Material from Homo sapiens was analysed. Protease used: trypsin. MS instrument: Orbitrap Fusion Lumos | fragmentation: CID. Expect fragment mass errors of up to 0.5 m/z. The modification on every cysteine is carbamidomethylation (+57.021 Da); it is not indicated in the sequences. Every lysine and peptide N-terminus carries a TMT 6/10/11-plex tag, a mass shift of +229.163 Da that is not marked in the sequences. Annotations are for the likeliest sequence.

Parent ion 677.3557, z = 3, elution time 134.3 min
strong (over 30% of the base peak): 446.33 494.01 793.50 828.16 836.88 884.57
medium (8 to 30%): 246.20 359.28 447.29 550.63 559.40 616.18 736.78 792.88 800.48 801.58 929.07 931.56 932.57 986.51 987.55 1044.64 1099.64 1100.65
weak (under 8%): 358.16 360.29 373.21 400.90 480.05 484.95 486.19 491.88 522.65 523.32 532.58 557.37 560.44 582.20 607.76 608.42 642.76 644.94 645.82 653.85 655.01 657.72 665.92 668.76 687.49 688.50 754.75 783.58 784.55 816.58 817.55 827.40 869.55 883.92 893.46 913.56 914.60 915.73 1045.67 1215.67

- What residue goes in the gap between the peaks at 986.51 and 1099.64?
  Observed difference: 113.13. Matching residue: leucine or isoleucine (L/I). Residue mass: 113.08.

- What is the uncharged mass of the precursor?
  Result 2029.045 Da; calc: (m/z − 1.00728) × 3.

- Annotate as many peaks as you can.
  {"246.20": "y2", "358.16": "b1", "359.28": "y3", "360.29": "y3 M+1", "446.33": "y4", "447.29": "y4 M+1", "494.01": "b6++", "550.63": "b7++", "557.37": "b3", "559.40": "y5", "560.44": "y5 M+1", "616.18": "y10++", "687.49": "y6", "800.48": "b5", "816.58": "y7", "817.55": "y7 M+1", "836.88": "y14++ or b12++", "913.56": "y8-H2O", "931.56": "y8", "986.51": "b6", "987.55": "b6 M+1", "1044.64": "y9", "1099.64": "b7"}

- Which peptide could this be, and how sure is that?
  QAQDQWLDEQLSIAR, 0.99

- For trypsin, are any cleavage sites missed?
  No, none.